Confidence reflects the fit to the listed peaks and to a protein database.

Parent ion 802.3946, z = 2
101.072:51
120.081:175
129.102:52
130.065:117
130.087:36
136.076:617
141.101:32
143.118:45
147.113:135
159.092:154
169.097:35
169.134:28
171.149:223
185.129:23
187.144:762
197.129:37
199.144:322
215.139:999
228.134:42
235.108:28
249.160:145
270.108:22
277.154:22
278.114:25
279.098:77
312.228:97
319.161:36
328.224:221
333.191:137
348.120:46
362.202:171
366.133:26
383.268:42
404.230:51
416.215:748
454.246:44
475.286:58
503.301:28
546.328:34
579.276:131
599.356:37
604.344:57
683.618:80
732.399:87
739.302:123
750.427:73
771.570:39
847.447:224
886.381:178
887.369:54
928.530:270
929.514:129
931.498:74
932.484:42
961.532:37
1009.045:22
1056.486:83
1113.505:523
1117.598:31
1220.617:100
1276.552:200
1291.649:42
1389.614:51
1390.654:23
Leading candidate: TLLYGGIFC(cam)YPGDK (99%)
PTMs: carbamidomethylation on C9; Mass error: -0.4 ppm; Intensity explained: 59%; Cleavages seen: 10 of 13; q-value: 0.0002; Organism: Trypanosoma brucei; Residues the ladder does not order: T1-L2, G6-I7, G12-D13
Explained peaks: 120.081 -> F immonium, 129.102 -> y(1)-H2O, 130.087 -> y(1)-NH3, 136.076 -> Y immonium, 147.113 -> y(1), 187.144 -> a(2), 197.129 -> b(2)-H2O, 215.139 -> b(2), 228.134 -> int. GGI, 249.160 -> int. LY-CO, 270.108 -> int. PGD, 277.154 -> int. LY, 278.114 -> int. YGG, 319.161 -> y(3), 328.224 -> b(3), 416.215 -> y(4), 579.276 -> y(5), 739.302 -> y(6), 886.381 -> y(7), 1056.486 -> y(9), 1113.505 -> y(10)

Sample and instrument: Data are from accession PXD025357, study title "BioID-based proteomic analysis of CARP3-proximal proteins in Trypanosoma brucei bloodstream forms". The sample was obtained from Trypanosoma brucei. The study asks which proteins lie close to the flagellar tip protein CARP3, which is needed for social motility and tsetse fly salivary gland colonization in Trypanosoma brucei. Recorded for this sample: material: cells; time: bloodstream form. Proteins were digested with trypsin. The mass spectrometer used for acquisition was Q Exactive. Where isotope peaks gave a fragment's charge, it was converted to its singly charged m/z.